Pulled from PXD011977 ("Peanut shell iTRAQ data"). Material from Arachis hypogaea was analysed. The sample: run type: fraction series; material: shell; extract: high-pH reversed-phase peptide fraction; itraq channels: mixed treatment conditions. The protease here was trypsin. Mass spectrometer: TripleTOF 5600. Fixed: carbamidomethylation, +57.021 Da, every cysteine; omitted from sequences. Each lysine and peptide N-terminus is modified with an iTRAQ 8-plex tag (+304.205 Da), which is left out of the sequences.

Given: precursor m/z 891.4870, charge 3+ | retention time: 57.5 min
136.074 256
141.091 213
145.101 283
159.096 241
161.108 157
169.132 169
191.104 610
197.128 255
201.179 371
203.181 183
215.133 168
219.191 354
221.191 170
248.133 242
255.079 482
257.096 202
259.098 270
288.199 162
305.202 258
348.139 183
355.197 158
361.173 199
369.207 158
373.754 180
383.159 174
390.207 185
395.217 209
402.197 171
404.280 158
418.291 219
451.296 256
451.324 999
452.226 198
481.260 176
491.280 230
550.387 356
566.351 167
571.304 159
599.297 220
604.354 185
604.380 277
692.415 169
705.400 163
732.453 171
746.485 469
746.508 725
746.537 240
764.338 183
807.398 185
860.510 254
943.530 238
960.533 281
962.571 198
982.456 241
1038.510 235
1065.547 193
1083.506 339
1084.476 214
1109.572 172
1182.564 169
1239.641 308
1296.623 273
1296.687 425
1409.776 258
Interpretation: WIQQTFMGLVDSSEPVVK
P(correct): 99%
Elemental formula: C108[13C]14H194N28[15N]2O34S; Theoretical neutral mass: 2671.4505 Da; Intensity explained: 26%; Backbone bonds with an ion: 9 of 17; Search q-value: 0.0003; Protein's organism: Arachis hypogaea; Residues the ladder does not order: W1-I2, T5-M7, V10-S12, S13-E14, P15-V16
Explained peaks: 451.32: y1 +K, 550.39: y2 +V, 746.51: y4 +PV, 373.75: y4++, 962.57: y6 +SE, 604.38: b2 +WI, 860.51: b4 +QQ, 1239.64: b7 +TFM, 1296.69: b8 +G, 1409.78: b9 +L, 943.53: b5-H2O